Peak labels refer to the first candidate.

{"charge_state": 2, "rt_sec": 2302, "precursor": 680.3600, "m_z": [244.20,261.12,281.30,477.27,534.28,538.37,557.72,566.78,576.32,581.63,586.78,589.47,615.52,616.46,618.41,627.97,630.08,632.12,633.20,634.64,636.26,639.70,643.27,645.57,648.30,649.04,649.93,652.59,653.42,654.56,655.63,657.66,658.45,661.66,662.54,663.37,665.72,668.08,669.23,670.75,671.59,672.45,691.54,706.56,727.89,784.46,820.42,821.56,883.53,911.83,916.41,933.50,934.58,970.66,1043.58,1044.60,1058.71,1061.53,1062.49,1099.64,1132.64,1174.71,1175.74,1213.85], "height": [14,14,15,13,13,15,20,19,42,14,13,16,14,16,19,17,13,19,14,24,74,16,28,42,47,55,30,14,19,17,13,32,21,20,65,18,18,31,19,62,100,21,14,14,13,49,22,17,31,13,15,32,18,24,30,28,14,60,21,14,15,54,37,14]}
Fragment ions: 261.12 [y(2)] | 477.27 [y(4)] | 576.32 [y(5)] | 820.42 [y(7)] | 933.50 [y(8)] | 1061.53 [y(9)] | 1174.71 [y(10)] | 784.46 [b(6)] | 883.53 [b(7)] | 970.66 [b(8)] | 1099.64 [b(9)] | 244.20 [y(2)-NH3] | 281.30 [b(2)-H2O] | 671.59 [prec-H2O²⁺] | 934.58 [y(8) iso1] | 1062.49 [y(9) iso1] | 1175.74 [y(10) iso1]
Ranked matches:
1) [+57.0215]-KLQLEDVSENK - 60%
2) K[+57.0215]LQLEDVSENK - 15%
3) none of these - 25%
Measured neutral mass: 1358.705 Da

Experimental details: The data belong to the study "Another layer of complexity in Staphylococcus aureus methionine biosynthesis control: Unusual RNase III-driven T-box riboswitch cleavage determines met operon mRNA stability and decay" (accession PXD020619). This sample is of Staphylococcus aureus subsp. aureus str. Newman origin. Sample conditions: strain: Newman; material: cells; medium: chemically defined medium without methionine; treatment: methionine addition after methionine deprivation; dose: 10 mM methionine; time: 60 min after methionine addition; method: Orbitrap Elite, label-free. The peptides result from digestion with trypsin. Frag. method: CID. Expect fragment mass errors of up to 0.5 m/z.